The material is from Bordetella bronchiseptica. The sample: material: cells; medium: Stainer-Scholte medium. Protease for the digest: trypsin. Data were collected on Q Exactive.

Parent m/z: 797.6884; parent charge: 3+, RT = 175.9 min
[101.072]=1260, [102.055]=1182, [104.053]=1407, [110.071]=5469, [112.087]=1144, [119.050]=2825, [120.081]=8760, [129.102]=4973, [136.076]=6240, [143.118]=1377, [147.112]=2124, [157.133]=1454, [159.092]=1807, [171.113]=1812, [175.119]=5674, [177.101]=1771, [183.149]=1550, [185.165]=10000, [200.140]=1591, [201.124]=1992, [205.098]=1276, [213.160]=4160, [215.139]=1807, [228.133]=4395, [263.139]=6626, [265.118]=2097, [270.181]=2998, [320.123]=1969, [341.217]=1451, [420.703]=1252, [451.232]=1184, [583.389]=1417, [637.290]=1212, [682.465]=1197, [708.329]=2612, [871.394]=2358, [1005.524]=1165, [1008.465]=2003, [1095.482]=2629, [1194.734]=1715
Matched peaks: a2 = 185.165, Imm-F = 120.081, Imm-Y = 136.076, y1 = 175.119, Imm-H = 110.071, b2 = 213.160, b3 = 270.181, y9 = 1095.482, y6 = 708.329, y7 = 871.394, y8 = 1008.465, int(GFD) = 320.123, int(IG) = 171.113, int(GF-CO) = 177.101, Imm-M = 104.053, int(IG-CO) = 143.118, int(GF) = 205.098, y5 = 637.290, y3 = 451.232, Imm-E = 102.055, Imm-R-NH3 = 112.087
Best hit: VIGFDM[+15.9949]GGTSTDVSHYAGEFER 90%
Molecular formula: C103H151N27O37S; Precursor mass error: -2.1 ppm; Matched intensity: 61%; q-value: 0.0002; From protein: Hydantoinase B/oxoprolinase (L490_2794, A0ABR4RJK1); Position in protein: 277-298